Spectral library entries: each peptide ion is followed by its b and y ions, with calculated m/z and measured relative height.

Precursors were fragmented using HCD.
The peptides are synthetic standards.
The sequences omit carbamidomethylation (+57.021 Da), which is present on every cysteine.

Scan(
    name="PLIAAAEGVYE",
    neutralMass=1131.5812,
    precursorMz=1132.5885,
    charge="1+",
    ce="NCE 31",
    masses=[211.144, 311.124, 324.228, 395.265, 410.192, 466.302, 537.340, 596.256, 666.382, 667.293, 723.404, 738.330, 822.472, 985.535],
    heights=[95, 21, 85, 85, 8, 83, 56, 2, 37, 5, 100, 2, 34, 5],
    ion=["b2", "y2", "b3", "b4", "y3", "b5", "b6", "y5", "b7", "y6", "b8", "y7", "b9", "b10"]
)

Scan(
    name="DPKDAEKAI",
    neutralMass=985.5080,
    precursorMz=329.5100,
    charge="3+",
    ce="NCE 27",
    masses=[132.102, 171.095, 203.139, 331.234, 341.182, 387.721, 436.248, 456.209, 460.277, 531.314, 646.341, 656.289, 774.436],
    heights=[58, 13, 40, 100, 74, 57, 73, 25, 40, 25, 30, 17, 18],
    ion=["y1", "b3++", "y2", "y3", "b3", "y7++", "y8++", "b4", "y4", "y5", "y6", "b6", "y7"]
)

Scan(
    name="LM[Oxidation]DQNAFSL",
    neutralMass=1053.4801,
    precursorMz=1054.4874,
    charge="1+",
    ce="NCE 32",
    masses=[219.134, 261.127, 376.154, 504.212, 618.255, 689.292, 836.361, 923.393],
    heights=[8, 73, 61, 49, 40, 100, 18, 10],
    ion=["y2", "b2", "b3", "b4", "b5", "b6", "b7", "b8"]
)

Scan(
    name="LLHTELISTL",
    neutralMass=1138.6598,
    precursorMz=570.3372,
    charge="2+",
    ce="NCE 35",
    masses=[132.102, 227.175, 233.150, 320.182, 354.208, 364.234, 454.266, 465.282, 594.325, 707.409, 776.440, 820.493, 907.525, 1008.572],
    heights=[35, 3, 49, 6, 2, 31, 2, 14, 81, 100, 13, 24, 7, 1],
    ion=["y1", "b2", "y2", "y3", "b6++", "b3", "b8++", "b4", "b5", "b6", "y7", "b7", "b8", "b9"]
)

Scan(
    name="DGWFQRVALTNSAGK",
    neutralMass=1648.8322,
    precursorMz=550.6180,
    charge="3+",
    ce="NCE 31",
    masses=[147.113, 173.056, 204.134, 275.171, 345.693, 359.135, 362.203, 395.685, 445.219, 476.246, 480.738, 506.203, 508.796, 572.825, 577.294, 646.359, 690.378, 739.399, 761.415, 767.910, 790.363, 860.484, 889.432, 960.469],
    heights=[17, 4, 10, 4, 1, 11, 5, 6, 2, 6, 1, 2, 8, 28, 16, 100, 20, 14, 16, 3, 3, 2, 2, 4],
    ion=["y1", "b2", "y2", "y3", "y7++", "b3", "y4", "b6++", "b7++", "y5", "b8++", "b4", "y10++", "y11++", "y6", "y12++", "y7", "y13++", "y8", "y14++", "b6", "y9", "b7", "b8"]
)

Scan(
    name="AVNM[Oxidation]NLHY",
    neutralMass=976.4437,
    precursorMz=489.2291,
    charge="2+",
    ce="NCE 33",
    masses=[171.113, 182.081, 285.156, 319.140, 347.155, 404.176, 432.224, 453.711, 546.267, 693.302, 796.377, 807.345, 906.414],
    heights=[54, 68, 8, 100, 3, 16, 23, 6, 32, 26, 5, 97, 3],
    ion=["b2", "y1", "b3", "y2", "y5++", "y6++", "y3", "y7++", "y4", "y5", "b7", "y6", "y7"]
)

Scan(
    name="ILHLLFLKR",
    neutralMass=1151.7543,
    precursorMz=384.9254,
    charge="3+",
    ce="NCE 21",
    masses=[175.119, 227.175, 282.187, 303.214, 338.729, 364.234, 395.271, 416.298, 463.800, 477.318, 520.342, 563.366, 590.402, 676.450, 737.471, 789.535],
    heights=[3, 9, 2, 4, 2, 7, 8, 5, 100, 2, 43, 6, 2, 10, 2, 8],
    ion=["y1", "b2", "y4++", "y2", "y5++", "b3", "y6++", "y3", "y7++", "b4", "y8++", "y4", "b5", "y5", "b6", "y6"]
)

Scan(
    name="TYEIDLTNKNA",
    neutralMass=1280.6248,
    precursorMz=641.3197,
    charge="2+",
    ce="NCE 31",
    masses=[204.098, 265.118, 332.193, 394.161, 446.236, 547.283, 622.272, 660.367, 775.394, 888.479, 1017.521],
    heights=[5, 100, 12, 64, 13, 19, 7, 15, 40, 32, 46],
    ion=["y2", "b2", "y3", "b3", "y4", "y5", "b5", "y6", "y7", "y8", "y9"]
)

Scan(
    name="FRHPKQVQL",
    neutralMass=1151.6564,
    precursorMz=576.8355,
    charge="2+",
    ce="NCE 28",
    masses=[260.160, 304.177, 397.725, 441.236, 447.259, 511.288, 666.383, 712.435, 794.442, 849.494, 893.510],
    heights=[22, 27, 14, 25, 23, 100, 28, 21, 30, 15, 31],
    ion=["y2", "b2", "b6++", "b3", "b7++", "b8++", "b5", "y6", "b6", "y7", "b7"]
)